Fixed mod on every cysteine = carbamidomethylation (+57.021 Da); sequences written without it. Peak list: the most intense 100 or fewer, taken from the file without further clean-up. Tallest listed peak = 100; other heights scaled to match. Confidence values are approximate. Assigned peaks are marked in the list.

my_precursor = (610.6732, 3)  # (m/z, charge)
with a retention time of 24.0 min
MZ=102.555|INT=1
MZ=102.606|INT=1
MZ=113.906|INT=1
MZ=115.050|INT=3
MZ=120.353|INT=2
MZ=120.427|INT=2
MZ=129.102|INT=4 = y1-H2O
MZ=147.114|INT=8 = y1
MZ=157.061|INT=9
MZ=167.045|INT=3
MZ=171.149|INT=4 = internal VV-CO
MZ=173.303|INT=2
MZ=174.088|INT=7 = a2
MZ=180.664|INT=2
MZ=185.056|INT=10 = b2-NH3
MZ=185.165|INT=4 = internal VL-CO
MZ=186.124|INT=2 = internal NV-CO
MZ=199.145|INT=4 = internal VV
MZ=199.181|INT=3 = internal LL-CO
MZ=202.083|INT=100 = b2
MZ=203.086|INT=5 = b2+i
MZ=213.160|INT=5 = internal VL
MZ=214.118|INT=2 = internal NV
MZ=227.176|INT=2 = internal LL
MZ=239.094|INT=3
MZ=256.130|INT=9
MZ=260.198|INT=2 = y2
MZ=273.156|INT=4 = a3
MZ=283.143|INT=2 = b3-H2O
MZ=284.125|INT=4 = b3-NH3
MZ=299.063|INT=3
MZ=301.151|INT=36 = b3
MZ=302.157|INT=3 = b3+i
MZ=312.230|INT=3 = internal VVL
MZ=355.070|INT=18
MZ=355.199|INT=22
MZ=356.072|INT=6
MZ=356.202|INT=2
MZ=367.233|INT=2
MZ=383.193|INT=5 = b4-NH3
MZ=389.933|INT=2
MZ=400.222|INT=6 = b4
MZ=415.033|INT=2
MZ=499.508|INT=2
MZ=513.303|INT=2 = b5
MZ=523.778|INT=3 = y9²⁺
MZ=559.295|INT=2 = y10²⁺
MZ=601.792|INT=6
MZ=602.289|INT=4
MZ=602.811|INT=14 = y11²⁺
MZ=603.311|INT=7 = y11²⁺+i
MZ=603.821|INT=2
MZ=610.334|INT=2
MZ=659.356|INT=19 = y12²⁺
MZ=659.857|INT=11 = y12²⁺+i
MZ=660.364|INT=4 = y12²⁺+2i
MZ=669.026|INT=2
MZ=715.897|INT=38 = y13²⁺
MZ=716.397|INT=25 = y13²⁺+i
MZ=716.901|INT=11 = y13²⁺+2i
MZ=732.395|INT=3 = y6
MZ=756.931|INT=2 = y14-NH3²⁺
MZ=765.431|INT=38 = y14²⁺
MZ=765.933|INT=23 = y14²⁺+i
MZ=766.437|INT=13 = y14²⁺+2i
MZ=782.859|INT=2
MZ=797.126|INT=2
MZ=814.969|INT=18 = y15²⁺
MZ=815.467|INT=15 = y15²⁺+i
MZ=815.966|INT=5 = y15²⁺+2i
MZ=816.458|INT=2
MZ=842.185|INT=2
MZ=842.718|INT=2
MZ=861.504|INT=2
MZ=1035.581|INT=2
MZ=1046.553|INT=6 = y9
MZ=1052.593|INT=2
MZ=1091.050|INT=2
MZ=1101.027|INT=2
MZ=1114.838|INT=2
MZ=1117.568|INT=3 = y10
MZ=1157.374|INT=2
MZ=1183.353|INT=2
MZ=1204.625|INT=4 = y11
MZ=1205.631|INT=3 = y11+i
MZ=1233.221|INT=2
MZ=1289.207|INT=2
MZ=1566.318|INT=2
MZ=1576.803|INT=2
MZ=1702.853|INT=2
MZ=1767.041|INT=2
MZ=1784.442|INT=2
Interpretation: SNVVLLSAGEKNEQTIK, confident, 99%
Modifications: none | Elemental formula: C78H136N22O28 | Monoisotopic mass: 1828.9894 Da | Error: +4.5 ppm | Share of listed intensity explained: 77% | Cleavages seen: 10 of 16 | Protein match: B-lymphocyte antigen CD20 (Ms4a1, P19437) | Residues: 219-235 | Observed mass: 1828.998 Da | Order not shown by the fragments: S1-N2, G9-K11, N12-T15

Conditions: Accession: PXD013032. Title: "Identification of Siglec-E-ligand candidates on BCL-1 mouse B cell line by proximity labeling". Sample species: Mus musculus. Sample details: strain: BCL-1; material: B cell line cells; treatment: Siglec-E-Fc bait; extract: streptavidin-enriched biotinylated proteins; fraction: gel area 5. Peptides were produced with trypsin as the protease. These are HCD spectra acquired on Orbitrap Fusion.